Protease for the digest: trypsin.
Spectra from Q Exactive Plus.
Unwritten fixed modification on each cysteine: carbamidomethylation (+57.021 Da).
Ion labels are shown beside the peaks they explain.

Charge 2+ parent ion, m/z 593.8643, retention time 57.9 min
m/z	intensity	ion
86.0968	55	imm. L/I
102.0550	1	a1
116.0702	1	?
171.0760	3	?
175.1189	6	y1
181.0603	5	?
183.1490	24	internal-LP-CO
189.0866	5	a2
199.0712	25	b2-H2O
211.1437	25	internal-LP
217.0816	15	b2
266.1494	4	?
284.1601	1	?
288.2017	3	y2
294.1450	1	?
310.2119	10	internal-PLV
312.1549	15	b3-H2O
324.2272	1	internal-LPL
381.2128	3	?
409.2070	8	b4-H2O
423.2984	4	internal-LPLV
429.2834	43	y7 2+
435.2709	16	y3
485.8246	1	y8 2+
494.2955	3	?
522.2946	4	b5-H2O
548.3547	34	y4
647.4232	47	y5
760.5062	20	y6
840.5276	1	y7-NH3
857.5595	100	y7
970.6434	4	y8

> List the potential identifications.
ESLPLVIFLR, firm, 99%

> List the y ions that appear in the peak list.
y1, y2, y3, y4, y5, y6, y7 and y8.